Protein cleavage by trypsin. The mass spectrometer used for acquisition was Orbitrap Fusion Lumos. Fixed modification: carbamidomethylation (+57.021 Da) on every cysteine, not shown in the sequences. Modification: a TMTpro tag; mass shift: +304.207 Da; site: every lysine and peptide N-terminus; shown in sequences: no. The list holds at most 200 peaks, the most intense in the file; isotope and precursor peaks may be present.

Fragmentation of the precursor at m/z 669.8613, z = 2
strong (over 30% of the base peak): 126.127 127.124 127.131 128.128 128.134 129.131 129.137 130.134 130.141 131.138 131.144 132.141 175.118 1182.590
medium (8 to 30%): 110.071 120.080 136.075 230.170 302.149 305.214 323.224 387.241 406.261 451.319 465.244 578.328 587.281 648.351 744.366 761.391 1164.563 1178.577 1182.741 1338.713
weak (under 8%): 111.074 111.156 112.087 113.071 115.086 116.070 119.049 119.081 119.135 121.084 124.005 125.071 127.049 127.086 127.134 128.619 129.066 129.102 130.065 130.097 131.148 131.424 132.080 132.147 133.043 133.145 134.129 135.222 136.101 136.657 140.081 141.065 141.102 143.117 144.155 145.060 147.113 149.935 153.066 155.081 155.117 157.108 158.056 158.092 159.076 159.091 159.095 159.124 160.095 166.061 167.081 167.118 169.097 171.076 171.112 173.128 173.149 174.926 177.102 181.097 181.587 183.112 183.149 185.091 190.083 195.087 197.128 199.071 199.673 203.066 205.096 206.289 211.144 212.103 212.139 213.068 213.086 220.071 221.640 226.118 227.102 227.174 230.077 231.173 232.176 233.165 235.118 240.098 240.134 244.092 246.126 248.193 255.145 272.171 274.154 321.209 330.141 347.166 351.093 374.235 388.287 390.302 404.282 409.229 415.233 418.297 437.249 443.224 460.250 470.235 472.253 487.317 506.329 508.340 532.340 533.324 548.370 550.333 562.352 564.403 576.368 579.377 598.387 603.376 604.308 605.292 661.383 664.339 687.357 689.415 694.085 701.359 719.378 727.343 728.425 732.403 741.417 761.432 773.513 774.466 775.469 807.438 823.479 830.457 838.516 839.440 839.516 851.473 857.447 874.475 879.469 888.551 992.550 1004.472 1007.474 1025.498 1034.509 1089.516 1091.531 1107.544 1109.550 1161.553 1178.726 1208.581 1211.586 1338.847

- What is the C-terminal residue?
  R = arginine.

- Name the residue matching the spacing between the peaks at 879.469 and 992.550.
  The peaks are 113.081 apart, matching leucine or isoleucine (L/I) with residue mass 113.084.

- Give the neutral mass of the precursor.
  Subtract 1.00728 from the m/z and multiply the result by 2: 1337.708 Da.

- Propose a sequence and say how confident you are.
  CLPGFLGDR (99%)

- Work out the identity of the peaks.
  R-NH3 immonium: 112.09
F immonium: 120.08
F immonium M+1: 121.08
reporter: 126.13
reporter: 127.12
reporter: 127.13
reporter: 127.13
reporter: 128.13
reporter: 128.13
reporter: 129.13
reporter: 129.14
reporter: 130.13
reporter: 130.14
reporter: 131.14
reporter: 131.14
reporter: 131.15
reporter: 132.14
reporter: 132.15
C(cam) immonium: 133.04
reporter: 133.15
y1-H2O+: 157.11
y1-NH3+: 158.09
y1-NH3+ M+1: 159.10
y1+: 175.12
int(PGF): 302.15
whole tag: 305.21
y3-NH3+: 330.14
y3+: 347.17
int(LPGF): 415.23
a1+: 437.25
y4-NH3+: 443.22
y4+: 460.25
b1+: 465.24
int(PGFLG): 472.25
a2+: 550.33
b2+: 578.33
int(PGFLGD): 587.28
y6+: 664.34
b4+: 732.40
y7-NH3+: 744.37
y7+: 761.39
a5+: 851.47
y8-NH3+: 857.45
y8+: 874.48
b5+: 879.47
b6+: 992.55
p+: 1338.71

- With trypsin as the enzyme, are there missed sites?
  Missed cleavages: none.

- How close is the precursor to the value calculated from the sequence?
  Since the calculated m/z is 669.8616, the error works out to -0.4 ppm.